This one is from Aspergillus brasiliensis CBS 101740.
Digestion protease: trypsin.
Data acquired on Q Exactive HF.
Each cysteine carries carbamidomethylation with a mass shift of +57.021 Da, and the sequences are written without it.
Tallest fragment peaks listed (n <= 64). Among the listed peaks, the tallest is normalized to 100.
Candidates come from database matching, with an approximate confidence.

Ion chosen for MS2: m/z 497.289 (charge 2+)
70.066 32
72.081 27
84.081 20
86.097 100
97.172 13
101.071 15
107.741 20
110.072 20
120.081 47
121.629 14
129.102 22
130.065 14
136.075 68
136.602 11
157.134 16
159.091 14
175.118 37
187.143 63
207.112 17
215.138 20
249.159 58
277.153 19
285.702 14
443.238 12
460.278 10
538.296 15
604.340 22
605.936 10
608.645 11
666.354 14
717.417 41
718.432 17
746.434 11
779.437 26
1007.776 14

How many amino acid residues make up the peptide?
Length: 8 residues.

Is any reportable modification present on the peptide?
Nope.

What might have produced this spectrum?
- TLLQYSIR (probable)

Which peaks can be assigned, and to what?
175.118 → y1 +R
538.296 → y4 +YSI
666.354 → y5 +Q
779.437 → y6 +L
215.138 → b2 +TL
187.143 → a2
86.097 → immonium L/I
101.071 → immonium Q
136.075 → immonium Y

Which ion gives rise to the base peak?
The peak at m/z 86.097 belongs to immonium L/I, i.e. the immonium ion of leucine or isoleucine.

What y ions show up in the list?
y1, y4, y5 and y6.

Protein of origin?
Chromo domain-containing protein (ASPBRDRAFT_32237, A0A1L9UCG3), residues 724 to 731.